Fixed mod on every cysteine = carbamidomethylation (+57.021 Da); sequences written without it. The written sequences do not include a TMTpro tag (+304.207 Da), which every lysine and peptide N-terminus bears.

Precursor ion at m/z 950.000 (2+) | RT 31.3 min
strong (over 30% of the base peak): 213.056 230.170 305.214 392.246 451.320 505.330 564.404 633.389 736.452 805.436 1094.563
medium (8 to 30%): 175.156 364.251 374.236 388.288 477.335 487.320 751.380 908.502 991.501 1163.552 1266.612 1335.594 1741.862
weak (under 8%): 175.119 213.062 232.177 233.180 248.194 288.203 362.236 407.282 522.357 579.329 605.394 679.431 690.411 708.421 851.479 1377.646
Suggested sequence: SIQGDGEGDGDLK
Match confidence: 0.99
Modifications: only the fixed ones
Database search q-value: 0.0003
Organism: Rattus norvegicus
Annotated peaks: y1 = 451.320; y2 = 564.404; y3 = 679.431; y4 = 736.452; y5 = 851.479; y6 = 908.502; y8 = 1094.563; y10 = 1266.612; b1 = 392.246; b2 = 505.330; b3 = 633.389; b4 = 690.411; b5 = 805.436; b7 = 991.501; b9 = 1163.552; b11 = 1335.594; y11-NH3 = 1377.646; b2-H2O = 487.320; a1 = 364.251; a2 = 477.335; a3 = 605.394; whole tag = 305.214

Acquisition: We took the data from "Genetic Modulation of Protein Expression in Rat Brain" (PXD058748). In terms of species, the sample is from Rattus norvegicus. Recorded for this sample: material: whole brain. Digestion protease: trypsin. Mass spectrometer: Orbitrap Fusion. Fragmentation method: HCD.